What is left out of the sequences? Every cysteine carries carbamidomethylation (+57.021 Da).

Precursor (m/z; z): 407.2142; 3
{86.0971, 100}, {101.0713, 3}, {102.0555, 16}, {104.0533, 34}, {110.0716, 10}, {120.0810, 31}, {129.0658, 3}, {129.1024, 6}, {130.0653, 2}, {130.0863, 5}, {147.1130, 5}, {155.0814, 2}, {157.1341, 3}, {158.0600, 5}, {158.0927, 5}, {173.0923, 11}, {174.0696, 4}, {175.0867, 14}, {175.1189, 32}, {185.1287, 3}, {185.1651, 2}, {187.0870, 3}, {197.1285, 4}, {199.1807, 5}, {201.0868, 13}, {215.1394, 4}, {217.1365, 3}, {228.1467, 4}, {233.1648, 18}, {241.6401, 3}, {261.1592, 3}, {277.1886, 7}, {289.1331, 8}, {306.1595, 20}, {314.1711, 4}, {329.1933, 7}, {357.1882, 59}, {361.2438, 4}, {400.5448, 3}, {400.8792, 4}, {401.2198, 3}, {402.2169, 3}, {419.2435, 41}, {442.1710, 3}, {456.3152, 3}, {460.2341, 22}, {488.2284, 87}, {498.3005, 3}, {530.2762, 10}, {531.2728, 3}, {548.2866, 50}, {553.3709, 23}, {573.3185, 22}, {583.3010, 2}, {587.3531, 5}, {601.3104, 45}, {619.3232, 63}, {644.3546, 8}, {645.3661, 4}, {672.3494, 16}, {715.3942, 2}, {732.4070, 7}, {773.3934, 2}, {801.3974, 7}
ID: RAEMLAELMR
Reliability: very strong
Lower-ranked matches: n/a
Modifications: none; Molecular formula: C50H90N16O15S2; Calculated monoisotopic mass: 1218.6213 Da; Mass error: -0.4 ppm; Backbone bonds with an ion: 8 of 9; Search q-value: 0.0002; Neutral mass: 1218.621 Da
Annotation:
175.1189  y1
306.1595  y2
419.2435  y3
548.2866  y4
619.3232  y5
732.4070  y6
228.1467  b2
357.1882  b3
488.2284  b4
601.3104  b5
672.3494  b6
801.3974  b7
158.0927  y1-NH3
289.1331  y2-NH3
402.2169  y3-NH3
530.2762  y4-H2O
583.3010  b5-H2O
329.1933  a3
460.2341  a4
573.3185  a5
644.3546  a6
773.3934  a7
157.1341  LA-CO internal
173.0923  AE-CO internal
185.1287  LA internal
201.0868  AE internal
314.1711  LAE internal
86.0971  imm L/I
102.0555  imm E
104.0533  imm M

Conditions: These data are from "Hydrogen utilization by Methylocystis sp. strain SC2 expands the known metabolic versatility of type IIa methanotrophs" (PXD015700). The origin of the sample is Methylocystis hydrogenophila. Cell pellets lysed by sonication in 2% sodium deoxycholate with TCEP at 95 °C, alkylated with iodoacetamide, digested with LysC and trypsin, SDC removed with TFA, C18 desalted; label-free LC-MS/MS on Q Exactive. The sample: strain: SC2; material: cells. Enzymatic digestion was performed using trypsin. Data acquired on Q Exactive.